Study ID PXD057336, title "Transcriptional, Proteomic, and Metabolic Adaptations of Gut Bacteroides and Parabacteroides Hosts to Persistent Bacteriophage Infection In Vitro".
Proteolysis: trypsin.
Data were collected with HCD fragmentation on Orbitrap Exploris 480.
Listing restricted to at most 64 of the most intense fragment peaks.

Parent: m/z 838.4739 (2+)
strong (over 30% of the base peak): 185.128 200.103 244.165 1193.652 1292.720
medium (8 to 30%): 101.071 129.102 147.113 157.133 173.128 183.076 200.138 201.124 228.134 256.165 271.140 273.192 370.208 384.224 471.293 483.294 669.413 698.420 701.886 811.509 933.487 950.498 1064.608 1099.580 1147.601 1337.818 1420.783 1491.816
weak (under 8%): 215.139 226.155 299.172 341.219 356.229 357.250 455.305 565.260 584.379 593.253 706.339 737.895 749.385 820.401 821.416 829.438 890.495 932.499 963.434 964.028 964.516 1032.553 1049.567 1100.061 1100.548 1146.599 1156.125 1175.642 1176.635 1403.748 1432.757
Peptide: IAAQVEN[-17.0265]GVLNINLPK (70%)
Observed mass: 1674.933 Da
Annotated peaks: y1 at 147.113; y2 at 244.165; y3 at 357.250; y4 at 471.293; y5 at 584.379; y6 at 698.420; y7 at 811.509; y10 at 1064.608; y11 at 1193.652; y12 at 1292.720; y13 at 1420.783; y14 at 1491.816; b2 at 185.128; b3 at 256.165; b4 at 384.224; b5 at 483.294; y1-18 at 129.102; y2-18 at 226.155; y11-18 at 1175.642; y11-17 at 1176.635; y13-17 at 1403.748; y13-18^2+ at 701.886; y14-17^2+ at 737.895; a2 at 157.133; a4 at 356.229; int(AQ) at 200.103; int(QV-28) at 200.138; int(QV) at 228.134; int(AAQ) at 271.140; int(AQV) at 299.172; int(LNI) at 341.219; int(AAQV) at 370.208; imm Q at 101.071